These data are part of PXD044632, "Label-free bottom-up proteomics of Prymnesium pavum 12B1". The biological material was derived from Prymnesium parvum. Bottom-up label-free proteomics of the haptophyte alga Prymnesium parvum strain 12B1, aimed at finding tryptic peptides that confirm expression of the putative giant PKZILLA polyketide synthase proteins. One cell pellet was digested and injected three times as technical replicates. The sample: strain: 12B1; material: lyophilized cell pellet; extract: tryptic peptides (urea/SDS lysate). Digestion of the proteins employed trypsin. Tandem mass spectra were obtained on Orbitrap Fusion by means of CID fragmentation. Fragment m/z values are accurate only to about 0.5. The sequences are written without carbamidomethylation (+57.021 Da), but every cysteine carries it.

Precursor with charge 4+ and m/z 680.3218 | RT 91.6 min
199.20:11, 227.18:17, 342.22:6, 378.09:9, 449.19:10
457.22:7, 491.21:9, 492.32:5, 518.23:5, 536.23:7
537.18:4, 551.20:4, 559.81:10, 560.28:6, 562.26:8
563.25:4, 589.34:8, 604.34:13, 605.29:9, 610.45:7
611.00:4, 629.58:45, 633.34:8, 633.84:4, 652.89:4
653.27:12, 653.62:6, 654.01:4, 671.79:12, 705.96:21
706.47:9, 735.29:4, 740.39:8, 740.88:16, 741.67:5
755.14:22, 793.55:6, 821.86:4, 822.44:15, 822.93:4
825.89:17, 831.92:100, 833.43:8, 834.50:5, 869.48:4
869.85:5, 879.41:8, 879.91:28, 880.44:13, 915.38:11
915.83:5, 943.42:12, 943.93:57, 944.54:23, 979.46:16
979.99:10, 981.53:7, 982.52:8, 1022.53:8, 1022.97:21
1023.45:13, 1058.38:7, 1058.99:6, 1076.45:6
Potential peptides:
#1 IIDDFASAGADYITFHPEATGHVDR | very strong, 99%
Formula: C121H176N32O40 | Precursor error: -5.2 ppm | Intensity explained: 47% | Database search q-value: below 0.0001 | Neutral mass: 2717.258 Da
Assignments:
a2	199.20
b2	227.18
b3	342.22
b4	457.22
y9++	491.21
y10++	559.81
b5	604.34
y17+++	629.58
y11++	633.34
y18+++	653.27
y20+++	705.96
y13++	740.39
y7 or y21+++	755.14
y14++	821.86
b8	833.43
b8 isotope	834.50
y15++	879.91
y16++	915.38
y17++	943.93
y18++	979.46
y9	981.53
b18++	982.52
y19++	1022.97
b11	1076.45